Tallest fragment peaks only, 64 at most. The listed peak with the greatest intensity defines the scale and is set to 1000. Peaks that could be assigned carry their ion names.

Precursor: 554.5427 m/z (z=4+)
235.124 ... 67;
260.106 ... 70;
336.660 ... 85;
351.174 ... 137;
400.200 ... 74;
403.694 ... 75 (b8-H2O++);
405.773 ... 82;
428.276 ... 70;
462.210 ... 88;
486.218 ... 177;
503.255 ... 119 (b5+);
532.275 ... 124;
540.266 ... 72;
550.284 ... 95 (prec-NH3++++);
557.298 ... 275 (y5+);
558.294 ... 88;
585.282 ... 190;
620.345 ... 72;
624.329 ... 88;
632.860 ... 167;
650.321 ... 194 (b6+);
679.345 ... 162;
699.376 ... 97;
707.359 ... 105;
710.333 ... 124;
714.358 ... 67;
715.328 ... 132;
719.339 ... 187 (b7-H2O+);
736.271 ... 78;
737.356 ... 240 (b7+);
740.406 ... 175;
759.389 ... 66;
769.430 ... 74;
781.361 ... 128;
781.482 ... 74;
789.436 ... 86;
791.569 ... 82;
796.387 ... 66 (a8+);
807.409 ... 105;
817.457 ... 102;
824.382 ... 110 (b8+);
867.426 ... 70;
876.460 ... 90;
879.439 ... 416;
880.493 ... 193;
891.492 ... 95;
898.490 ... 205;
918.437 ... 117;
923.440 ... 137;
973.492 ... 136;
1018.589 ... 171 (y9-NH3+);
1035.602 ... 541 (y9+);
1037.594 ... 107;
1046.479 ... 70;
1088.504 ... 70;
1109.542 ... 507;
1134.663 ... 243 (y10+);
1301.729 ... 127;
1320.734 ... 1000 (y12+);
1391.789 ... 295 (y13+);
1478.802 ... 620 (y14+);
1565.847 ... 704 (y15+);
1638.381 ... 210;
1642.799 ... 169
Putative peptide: SRATSFSSAGEVPKPRPPSTR
Assignment confidence: fairly high
PTMs: none | Calculated mass: 2214.1505 Da | Error: -4.0 ppm | Cleavages seen: 8 of 20 | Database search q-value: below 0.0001 | Protein: Zinc finger protein 185 (ZNF185, O15231) | Residues: 60-80 | Order not shown by the fragments: S1-S5, G10-E11, P13-R16, P17-R21

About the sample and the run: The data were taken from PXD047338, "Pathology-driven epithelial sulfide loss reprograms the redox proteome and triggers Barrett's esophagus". The sample analysed here came from Homo sapiens. Sample details: material: esophageal biopsy. Digestion: trypsin. The instrument used was timsTOF Pro 2.